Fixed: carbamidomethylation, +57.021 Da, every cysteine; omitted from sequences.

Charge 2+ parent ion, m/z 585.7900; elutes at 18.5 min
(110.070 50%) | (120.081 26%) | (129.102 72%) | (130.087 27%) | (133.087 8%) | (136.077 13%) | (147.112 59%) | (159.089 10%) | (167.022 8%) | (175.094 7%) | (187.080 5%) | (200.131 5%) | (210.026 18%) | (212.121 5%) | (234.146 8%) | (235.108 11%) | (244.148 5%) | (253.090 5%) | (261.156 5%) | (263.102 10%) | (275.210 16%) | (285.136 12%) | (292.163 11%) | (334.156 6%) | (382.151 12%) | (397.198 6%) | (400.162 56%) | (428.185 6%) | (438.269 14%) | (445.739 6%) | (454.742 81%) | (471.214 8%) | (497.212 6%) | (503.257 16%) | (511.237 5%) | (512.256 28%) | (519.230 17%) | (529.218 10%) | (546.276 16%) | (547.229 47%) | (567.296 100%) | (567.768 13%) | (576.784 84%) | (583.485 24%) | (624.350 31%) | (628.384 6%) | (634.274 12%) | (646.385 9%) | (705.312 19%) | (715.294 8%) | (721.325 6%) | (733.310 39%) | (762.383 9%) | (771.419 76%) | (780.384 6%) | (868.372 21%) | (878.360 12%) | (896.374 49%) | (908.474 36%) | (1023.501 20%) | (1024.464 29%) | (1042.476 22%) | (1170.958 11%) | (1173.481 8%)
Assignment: FDHFWYKK [confident]
Share of listed intensity explained: 74%; Backbone bonds with an ion: 7 of 7; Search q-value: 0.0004; Residues the ladder does not order: none
Fragment annotation:
576.784  parent-H2O++
454.742  y6++
771.419  y5
129.102  y1-H2O
147.112  y1
400.162  b3
110.070  imm. H
896.374  b6
547.229  b4
733.310  b5
908.474  y6
624.350  y4
1024.464  b7
512.256  y7++
130.087  y1-NH3
120.081  imm. F
868.372  a6
1023.501  y7
705.312  a5
275.210  y2
503.257  y7-H2O++
438.269  y3
136.077  imm. Y
878.360  b6-H2O
382.151  b3-H2O
285.136  internal HF
634.274  internal HFWY
235.108  a2
292.163  internal YK
529.218  b4-H2O
263.102  b2
471.214  internal HFW
715.294  b5-H2O
334.156  internal FW

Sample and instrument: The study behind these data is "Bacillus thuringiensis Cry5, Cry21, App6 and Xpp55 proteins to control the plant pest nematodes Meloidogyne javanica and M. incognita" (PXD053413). The sample comes from Bacillus thuringiensis. Protein cleavage by trypsin. Which instrument? TripleTOF 6600.